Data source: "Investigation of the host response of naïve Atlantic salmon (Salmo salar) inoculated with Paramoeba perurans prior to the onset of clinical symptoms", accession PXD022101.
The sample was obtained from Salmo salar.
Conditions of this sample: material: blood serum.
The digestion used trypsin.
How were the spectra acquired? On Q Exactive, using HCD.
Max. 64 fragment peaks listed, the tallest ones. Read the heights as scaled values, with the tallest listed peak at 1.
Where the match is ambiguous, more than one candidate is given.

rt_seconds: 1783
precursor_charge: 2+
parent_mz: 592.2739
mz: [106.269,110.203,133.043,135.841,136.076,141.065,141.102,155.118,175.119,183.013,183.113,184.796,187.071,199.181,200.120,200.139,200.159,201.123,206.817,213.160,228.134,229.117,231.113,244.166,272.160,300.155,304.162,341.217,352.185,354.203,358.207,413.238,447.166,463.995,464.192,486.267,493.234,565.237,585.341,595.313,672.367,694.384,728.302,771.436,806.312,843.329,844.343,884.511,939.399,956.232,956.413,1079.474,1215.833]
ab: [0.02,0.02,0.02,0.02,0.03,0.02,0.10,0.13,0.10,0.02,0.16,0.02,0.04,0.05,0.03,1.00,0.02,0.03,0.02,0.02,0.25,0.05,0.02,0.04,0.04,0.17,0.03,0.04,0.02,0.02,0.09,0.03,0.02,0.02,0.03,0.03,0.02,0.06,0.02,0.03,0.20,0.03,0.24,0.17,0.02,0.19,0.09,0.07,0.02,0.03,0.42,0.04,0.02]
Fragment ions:
- 133.043: imm C(cam)
- 136.076: imm Y
- 175.119: y1
- 200.139: a2
- 201.123: int. LD-CO
- 228.134: b2
- 229.117: int. LD
- 304.162: y2
- 341.217: b3
- 447.166: y3-NH3
- 464.192: y3
- 565.237: y4
- 728.302: y5
- 843.329: y6
- 956.413: y7
Peptide: NILDYTC(cam)ER, probability 99%
Modified residues: carbamidomethylation on C7
Molecular formula: C49H78N14O18S
Precursor error: -0.6 ppm
Matched intensity: 57%
Measured neutral mass: 1182.533 Da
Order not shown by the fragments: N1-I2
Another precursor seems to contribute: ADILVSVQGGPK [z=2] - b2 187.071, y2 244.166, b3 300.155, y4 358.207, b4 413.238, y5 486.267, y7 672.367, y8 771.436